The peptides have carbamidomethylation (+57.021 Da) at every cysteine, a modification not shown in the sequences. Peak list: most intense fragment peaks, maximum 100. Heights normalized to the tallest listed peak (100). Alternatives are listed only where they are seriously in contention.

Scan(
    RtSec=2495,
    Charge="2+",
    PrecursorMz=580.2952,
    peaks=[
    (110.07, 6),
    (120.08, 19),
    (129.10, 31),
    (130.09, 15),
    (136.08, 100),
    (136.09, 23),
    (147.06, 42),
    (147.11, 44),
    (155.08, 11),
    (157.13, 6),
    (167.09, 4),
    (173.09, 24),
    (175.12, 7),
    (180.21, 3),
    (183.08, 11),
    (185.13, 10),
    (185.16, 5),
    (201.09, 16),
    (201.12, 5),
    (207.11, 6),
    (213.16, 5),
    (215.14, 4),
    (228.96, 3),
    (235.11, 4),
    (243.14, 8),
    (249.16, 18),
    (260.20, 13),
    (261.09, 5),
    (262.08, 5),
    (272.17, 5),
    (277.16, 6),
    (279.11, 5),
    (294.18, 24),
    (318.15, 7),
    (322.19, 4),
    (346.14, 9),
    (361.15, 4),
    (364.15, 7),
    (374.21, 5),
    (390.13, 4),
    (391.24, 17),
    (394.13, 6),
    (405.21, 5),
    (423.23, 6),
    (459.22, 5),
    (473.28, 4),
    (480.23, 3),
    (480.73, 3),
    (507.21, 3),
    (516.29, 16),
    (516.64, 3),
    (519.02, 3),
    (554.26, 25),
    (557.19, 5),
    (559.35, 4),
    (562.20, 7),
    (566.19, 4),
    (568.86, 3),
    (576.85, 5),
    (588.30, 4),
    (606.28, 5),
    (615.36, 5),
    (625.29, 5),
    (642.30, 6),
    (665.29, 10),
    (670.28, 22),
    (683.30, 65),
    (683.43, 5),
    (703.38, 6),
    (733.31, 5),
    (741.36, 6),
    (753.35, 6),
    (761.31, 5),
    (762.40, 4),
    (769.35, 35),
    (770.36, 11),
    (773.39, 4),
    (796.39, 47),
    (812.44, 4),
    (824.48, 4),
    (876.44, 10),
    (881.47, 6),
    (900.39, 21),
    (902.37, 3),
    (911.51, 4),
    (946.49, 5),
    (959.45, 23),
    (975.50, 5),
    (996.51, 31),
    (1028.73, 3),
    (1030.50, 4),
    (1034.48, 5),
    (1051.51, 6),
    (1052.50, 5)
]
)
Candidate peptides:
  [Delta:H(2)C(2)]-HDDYLVMLK (confidence 80%)
Interpreted peaks: {"136.08": "imm(Y)", "147.11": "y1", "769.35": "b6", "129.10": "y1-H2O", "996.51": "y8", "136.09": "a1", "670.28": "b5", "900.39": "b7", "391.24": "y3", "130.09": "y1-NH3", "260.20": "y2", "881.47": "y7", "110.07": "imm(H)", "394.13": "b3", "741.36": "a6", "557.19": "b4", "279.11": "b2", "374.21": "y3-NH3", "473.28": "y4-NH3"}

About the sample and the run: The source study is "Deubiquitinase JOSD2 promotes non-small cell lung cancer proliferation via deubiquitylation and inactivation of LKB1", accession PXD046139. The sample is from Homo sapiens. Digested with trypsin. Fragmentation was carried out by HCD, with Q Exactive Plus as the instrument.